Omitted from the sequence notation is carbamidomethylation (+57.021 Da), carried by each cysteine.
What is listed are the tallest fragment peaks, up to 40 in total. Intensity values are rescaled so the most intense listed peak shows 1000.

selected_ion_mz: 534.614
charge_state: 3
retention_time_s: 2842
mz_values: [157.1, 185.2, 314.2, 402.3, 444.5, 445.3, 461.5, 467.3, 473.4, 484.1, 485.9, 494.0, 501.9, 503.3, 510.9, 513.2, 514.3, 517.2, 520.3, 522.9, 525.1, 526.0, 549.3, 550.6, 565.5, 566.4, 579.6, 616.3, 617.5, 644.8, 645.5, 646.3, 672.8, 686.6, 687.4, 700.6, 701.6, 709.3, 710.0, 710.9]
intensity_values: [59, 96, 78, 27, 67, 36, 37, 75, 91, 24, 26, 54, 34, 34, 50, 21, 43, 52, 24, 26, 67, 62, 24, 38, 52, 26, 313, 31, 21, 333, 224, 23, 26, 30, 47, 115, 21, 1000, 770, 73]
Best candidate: ALEMGNVRVDDINR (prob. 0.99)
PTMs: none
Molecular formula: C65H112N22O23S
Matched intensity: 52%
Bonds covered: 7 of 13
Neutral mass: 1600.820 Da
Residues whose order the peaks leave open: A1-L2, G5-N6, R8-D10, I12-R14
Ions assigned: {"y12 2+": 709.3, "y11 2+": 644.8, "y10 2+": 579.6, "y12-H2O 2+": 700.6, "b2": 185.2, "y12 3+": 473.4, "b3": 314.2, "y7 2+": 444.5, "y4": 517.2, "b6": 616.3, "y3": 402.3}

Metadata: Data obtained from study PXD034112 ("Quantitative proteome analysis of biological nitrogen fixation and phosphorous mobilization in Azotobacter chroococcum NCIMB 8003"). Sample details: organism: Azotobacter chroococcum; strain: NCIMB 8003; material: cells. Cleaved with trypsin. Instrument: Orbitrap Fusion; fragmentation: CID. Expect fragment mass errors of up to 0.5 m/z.